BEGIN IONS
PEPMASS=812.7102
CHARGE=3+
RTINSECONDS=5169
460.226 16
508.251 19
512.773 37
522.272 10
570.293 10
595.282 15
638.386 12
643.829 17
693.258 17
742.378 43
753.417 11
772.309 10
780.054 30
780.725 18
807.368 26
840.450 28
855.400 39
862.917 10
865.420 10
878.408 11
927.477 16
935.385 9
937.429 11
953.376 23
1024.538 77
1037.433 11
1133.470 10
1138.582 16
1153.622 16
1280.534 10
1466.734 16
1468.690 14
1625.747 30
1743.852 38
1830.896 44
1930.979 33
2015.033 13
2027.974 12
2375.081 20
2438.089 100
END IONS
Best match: GGPGS[Phospho]AVSPYPTFNPSSDVAALHK, likely, 80%
Peak identities: 508.251 b_7-H3PO4, 512.773 y_10²⁺, 595.282 b_8-H3PO4, 638.386 y_6, 693.258 b_8, 742.378 y_14²⁺, 753.417 y_7, 772.309 b_9-H2O, 780.054 prec-H3PO4³⁺, 840.450 y_8, 855.400 b_10-H3PO4, 927.477 y_9, 953.376 b_10, 1024.538 y_10, 1133.470 b_12-H2O, 1138.582 y_11, 1280.534 b_13-H2O, 1466.734 y_14-NH3, 1743.852 y_16, 1830.896 y_17

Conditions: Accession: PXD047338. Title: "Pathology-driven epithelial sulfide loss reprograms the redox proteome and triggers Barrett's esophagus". Sample origin: Homo sapiens. Recorded for this sample: material: esophageal biopsy. The proteins underwent trypsin digestion. Data acquired on timsTOF Pro 2.